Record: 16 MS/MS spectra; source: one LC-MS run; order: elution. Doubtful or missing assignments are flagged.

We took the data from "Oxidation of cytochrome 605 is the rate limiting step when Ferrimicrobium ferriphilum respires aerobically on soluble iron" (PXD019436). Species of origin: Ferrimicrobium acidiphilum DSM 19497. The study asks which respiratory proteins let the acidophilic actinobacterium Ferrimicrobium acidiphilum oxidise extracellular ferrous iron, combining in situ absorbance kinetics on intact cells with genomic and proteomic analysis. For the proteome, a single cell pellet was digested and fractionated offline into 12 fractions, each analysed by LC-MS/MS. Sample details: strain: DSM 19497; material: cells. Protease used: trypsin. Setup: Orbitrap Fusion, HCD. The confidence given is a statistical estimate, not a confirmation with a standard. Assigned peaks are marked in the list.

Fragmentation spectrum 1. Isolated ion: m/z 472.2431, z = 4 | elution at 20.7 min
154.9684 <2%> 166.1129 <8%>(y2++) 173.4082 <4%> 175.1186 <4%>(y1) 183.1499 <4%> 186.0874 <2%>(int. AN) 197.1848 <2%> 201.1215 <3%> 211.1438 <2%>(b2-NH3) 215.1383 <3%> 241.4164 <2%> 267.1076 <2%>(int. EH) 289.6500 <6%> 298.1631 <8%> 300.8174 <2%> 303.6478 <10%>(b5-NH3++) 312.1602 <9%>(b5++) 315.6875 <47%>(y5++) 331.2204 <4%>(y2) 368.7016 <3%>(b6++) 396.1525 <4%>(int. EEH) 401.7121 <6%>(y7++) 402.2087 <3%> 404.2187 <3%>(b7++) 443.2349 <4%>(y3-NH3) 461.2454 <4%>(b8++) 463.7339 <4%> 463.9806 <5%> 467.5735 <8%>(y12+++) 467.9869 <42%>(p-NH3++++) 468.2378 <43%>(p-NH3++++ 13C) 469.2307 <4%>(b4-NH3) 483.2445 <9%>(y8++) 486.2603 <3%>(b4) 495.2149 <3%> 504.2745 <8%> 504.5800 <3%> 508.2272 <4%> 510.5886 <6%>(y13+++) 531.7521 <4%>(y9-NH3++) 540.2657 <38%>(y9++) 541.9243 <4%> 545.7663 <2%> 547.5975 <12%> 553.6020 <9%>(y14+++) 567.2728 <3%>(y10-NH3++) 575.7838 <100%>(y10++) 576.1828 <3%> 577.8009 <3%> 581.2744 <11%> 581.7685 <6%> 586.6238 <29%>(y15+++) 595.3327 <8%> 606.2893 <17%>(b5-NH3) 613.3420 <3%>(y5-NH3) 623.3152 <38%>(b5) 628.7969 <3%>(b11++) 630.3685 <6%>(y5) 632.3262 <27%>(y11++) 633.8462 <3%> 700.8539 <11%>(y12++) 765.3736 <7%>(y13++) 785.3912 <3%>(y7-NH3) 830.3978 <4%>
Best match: KVEEHIANYGDGIERR
Conf.: confident
PTMs: none | Error: -0.5 ppm | Observed mass: 1884.943 Da

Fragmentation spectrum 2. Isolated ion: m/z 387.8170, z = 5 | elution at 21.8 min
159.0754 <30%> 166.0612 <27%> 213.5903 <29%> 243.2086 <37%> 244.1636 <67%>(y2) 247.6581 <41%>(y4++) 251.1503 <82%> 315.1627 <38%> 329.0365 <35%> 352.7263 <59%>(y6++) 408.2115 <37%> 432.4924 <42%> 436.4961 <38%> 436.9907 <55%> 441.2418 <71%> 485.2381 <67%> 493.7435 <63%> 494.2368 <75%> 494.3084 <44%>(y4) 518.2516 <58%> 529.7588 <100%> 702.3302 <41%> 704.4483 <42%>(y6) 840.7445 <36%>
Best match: GVQTHGIHTATGAPIHIPK
Conf.: possible
Observed mass: 1934.049 Da

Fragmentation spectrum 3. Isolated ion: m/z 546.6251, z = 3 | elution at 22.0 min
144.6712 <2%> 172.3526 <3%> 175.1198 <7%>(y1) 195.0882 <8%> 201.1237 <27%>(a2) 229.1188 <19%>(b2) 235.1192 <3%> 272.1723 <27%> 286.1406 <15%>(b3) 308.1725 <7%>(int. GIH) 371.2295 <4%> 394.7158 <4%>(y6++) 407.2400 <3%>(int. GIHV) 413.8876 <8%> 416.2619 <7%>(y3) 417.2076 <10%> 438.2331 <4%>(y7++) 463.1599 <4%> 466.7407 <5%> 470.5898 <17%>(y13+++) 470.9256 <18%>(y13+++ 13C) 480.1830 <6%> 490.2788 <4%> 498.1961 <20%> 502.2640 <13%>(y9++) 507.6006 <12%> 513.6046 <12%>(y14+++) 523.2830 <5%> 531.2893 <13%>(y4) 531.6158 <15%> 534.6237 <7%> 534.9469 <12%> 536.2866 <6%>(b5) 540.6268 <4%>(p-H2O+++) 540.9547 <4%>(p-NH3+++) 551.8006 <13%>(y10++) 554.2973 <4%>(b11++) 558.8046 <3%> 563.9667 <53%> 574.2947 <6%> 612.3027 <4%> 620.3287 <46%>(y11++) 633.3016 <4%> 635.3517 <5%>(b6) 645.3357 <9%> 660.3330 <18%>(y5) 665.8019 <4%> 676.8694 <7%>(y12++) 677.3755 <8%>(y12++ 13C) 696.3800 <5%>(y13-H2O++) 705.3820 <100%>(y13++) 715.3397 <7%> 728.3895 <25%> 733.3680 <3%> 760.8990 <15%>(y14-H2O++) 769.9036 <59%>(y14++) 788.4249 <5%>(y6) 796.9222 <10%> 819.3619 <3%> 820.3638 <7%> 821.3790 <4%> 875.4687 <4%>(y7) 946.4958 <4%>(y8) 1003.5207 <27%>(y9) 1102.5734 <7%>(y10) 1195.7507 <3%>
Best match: VEGIHVGASKEDQLR
Conf.: confident
PTMs: none | Error: +0.1 ppm | Observed mass: 1636.853 Da

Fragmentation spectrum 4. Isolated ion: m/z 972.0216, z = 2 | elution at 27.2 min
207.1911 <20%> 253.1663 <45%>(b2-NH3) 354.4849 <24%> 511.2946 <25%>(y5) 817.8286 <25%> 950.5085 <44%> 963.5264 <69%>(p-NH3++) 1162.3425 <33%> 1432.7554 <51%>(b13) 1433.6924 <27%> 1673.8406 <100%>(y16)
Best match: LRPFSSSEVITTNPPAAR
Conf.: possible
Observed mass: 1942.029 Da

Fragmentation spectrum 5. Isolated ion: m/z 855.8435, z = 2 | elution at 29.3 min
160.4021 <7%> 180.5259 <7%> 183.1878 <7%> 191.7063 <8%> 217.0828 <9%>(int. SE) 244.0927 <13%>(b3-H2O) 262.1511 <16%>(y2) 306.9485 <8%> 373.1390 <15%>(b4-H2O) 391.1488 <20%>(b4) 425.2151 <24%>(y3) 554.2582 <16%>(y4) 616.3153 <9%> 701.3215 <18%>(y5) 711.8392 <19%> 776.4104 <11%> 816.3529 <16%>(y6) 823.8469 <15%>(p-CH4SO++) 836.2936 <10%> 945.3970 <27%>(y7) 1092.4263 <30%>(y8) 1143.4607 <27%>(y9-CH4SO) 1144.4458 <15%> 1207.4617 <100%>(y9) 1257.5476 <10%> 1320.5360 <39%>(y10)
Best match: SSSEIDM[Oxidation]EDFEYSR
Conf.: confident
PTMs: oxidation on M7 | Error: -0.1 ppm | Observed mass: 1709.672 Da

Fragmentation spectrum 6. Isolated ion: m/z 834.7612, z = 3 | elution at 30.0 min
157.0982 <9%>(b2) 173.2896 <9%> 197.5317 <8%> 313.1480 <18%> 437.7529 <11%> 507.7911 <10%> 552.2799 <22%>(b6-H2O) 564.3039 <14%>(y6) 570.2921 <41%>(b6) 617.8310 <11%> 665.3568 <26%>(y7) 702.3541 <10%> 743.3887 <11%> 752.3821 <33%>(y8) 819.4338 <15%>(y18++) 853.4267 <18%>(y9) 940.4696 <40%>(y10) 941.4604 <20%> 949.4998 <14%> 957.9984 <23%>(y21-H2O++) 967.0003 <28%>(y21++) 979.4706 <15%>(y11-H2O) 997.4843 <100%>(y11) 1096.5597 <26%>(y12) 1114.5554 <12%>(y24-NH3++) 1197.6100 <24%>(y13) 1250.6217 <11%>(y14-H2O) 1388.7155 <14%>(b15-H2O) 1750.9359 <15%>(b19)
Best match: GVTPSQPPTAANLATVGSTSTSTGTAK
Conf.: probable
PTMs: none | Error: +0.3 ppm | Observed mass: 2501.262 Da

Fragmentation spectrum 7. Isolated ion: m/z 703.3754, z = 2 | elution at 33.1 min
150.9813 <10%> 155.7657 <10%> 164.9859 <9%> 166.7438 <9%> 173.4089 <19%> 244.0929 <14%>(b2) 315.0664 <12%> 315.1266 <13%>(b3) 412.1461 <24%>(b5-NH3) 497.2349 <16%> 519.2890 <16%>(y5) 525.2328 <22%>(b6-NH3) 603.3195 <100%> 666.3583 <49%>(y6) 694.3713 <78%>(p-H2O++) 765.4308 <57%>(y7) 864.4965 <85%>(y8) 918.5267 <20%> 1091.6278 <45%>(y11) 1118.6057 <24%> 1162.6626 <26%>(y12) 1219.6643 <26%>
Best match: QDAGGIVVFSGTVR
Conf.: probable
PTMs: none | Error: +0.1 ppm | Observed mass: 1404.736 Da

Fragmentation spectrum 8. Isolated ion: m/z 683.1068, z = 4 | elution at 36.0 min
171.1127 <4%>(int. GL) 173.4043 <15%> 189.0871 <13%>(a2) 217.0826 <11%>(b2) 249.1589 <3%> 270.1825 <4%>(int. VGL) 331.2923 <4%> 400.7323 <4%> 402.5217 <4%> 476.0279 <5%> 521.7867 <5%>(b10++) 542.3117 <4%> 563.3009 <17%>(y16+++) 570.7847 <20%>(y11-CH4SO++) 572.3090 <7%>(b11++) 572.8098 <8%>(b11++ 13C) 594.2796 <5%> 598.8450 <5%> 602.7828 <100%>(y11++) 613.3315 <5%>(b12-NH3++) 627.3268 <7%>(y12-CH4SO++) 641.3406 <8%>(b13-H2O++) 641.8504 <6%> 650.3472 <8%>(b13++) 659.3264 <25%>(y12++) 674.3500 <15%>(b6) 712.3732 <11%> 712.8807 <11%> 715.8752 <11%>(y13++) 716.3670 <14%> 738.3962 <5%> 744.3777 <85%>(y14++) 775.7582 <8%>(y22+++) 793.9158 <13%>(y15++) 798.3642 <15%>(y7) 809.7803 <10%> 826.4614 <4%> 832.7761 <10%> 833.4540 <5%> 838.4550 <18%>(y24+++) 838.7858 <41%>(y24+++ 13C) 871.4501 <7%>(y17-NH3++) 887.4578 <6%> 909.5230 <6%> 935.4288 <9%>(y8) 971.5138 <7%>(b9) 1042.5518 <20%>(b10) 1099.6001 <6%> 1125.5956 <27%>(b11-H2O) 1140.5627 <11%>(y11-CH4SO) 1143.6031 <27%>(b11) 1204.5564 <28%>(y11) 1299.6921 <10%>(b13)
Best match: DTSTIRPLSATVGLIPTAHGSGM[Oxidation]FQR
Conf.: probable
PTMs: oxidation on M23 | Error: +0.5 ppm | Observed mass: 2728.398 Da

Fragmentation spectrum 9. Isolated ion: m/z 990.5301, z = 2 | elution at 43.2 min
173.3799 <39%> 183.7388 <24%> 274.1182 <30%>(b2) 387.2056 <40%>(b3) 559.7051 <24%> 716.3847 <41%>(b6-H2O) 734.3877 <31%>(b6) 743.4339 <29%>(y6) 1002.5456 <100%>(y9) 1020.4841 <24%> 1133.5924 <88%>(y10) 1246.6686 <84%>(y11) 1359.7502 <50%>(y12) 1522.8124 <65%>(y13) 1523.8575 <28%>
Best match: SWLAYLLMGTTPKEELK
Conf.: confident
PTMs: none | Error: +0.9 ppm | Observed mass: 1979.046 Da

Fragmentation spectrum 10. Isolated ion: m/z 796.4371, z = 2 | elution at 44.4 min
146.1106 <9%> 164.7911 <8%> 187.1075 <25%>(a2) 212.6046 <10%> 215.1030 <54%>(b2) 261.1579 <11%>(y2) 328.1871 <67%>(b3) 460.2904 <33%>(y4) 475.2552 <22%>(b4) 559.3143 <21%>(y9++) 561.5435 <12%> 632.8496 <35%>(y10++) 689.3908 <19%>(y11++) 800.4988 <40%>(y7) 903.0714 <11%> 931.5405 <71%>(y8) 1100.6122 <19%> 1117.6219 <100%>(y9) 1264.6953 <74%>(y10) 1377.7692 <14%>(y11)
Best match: DVIFWMNLLKANK
Conf.: confident
PTMs: none | Error: +0.3 ppm | Observed mass: 1590.860 Da

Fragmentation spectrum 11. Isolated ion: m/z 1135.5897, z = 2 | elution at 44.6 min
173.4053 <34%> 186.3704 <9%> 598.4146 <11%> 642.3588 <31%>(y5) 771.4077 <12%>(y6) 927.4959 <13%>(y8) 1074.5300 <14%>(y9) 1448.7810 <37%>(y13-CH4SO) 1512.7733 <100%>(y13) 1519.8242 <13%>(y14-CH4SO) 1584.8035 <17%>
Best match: VTILEMAPEIVM[Oxidation]GVEPEIQR
Conf.: probable
PTMs: oxidation on M12 | Error: -2.2 ppm | Observed mass: 2269.165 Da

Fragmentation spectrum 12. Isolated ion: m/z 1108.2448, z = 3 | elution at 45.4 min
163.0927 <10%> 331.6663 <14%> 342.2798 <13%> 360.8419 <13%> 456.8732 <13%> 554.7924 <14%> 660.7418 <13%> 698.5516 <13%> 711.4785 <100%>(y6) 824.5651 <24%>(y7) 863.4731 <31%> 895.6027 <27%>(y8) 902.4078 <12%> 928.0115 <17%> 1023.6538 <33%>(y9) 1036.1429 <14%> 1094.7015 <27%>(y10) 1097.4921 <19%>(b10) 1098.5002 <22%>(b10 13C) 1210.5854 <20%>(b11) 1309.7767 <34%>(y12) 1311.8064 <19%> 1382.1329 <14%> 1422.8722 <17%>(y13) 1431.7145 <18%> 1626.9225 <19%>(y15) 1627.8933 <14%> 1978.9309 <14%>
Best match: AM[Oxidation]TTFSSQQVLMQAGVGM[Oxidation]LSQAQALPQLILK
Conf.: likely
Could also be: AM[Oxidation]TTFSSQQVLM[Oxidation]QAGVGMLSQAQALPQLILK [unlikely]
The fragments leave the site open.
Observed mass: 3321.713 Da

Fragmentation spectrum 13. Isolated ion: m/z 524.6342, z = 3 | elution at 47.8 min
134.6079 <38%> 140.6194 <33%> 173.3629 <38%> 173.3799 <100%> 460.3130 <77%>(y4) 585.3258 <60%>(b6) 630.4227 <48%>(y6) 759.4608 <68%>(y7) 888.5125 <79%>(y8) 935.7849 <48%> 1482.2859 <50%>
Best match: TGIELAVEEAVLSLK
Conf.: probable
PTMs: none | Error: -0.6 ppm | Observed mass: 1570.881 Da

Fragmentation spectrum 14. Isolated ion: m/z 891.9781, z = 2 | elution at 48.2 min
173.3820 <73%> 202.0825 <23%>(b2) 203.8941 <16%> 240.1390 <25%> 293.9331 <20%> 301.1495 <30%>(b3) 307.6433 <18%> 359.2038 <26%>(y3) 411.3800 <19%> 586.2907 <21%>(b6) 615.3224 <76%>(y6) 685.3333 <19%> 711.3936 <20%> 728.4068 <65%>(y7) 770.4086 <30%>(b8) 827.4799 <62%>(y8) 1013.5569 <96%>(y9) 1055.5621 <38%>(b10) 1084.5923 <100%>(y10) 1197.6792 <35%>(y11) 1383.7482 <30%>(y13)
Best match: SNVVDALAWVLGAQSPR
Conf.: confident
PTMs: none | Error: -0.4 ppm | Observed mass: 1781.942 Da

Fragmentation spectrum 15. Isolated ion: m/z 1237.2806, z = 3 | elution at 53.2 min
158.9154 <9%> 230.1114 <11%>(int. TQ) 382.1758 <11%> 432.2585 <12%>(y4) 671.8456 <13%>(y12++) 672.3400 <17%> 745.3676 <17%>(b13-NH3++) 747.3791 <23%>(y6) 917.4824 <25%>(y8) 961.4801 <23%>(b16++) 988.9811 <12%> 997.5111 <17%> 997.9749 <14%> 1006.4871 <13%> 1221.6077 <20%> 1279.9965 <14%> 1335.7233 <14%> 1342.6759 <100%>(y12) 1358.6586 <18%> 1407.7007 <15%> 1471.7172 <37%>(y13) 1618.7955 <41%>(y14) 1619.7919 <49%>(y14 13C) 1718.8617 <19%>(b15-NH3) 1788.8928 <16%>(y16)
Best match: RLFNM[Oxidation]VETTILDGTQWAVFEPNDVGLWEGVTR
Conf.: probable
PTMs: oxidation on M5 | Error: -1.3 ppm | Observed mass: 3708.820 Da

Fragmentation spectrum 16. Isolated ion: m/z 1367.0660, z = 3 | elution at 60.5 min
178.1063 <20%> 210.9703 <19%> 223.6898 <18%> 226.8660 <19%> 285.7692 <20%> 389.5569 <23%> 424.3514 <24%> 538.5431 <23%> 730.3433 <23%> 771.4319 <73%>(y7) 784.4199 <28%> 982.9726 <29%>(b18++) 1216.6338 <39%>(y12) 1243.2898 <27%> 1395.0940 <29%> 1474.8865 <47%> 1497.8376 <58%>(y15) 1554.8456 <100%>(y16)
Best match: TAEVLKDETLAELMSFDAILLGAIGPAIGSTTVPSGILER
Conf.: possible
Observed mass: 4098.176 Da